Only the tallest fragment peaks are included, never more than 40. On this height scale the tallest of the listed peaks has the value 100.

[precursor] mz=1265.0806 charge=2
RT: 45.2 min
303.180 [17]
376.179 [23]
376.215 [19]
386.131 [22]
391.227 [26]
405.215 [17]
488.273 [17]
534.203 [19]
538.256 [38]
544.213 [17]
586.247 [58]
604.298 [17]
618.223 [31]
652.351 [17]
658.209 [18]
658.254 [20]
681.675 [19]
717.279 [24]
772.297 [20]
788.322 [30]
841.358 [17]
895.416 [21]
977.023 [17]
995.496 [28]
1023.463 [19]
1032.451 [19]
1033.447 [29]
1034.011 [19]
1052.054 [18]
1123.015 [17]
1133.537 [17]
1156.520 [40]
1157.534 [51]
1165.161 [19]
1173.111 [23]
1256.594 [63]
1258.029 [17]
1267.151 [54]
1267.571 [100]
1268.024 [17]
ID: LGDNADMAMIELVDFNELYNGGK [65%]; or LGDNADMAMIELVDFNEIYNGGK [20%]
Precursor neutral mass: 2528.147 Da
Marked peaks for the first candidate: precursor-NH3++ at 1256.594, b_6 at 586.247, y_10 at 1156.520, y_5 at 538.256, b_8 at 788.322, b_7 at 717.279, b_10 at 1032.451

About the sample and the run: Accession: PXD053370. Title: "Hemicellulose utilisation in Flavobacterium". Material from Flavobacterium sp. F52 was analysed. The proteins were cleaved with trypsin. Instrument for these spectra: Orbitrap Fusion.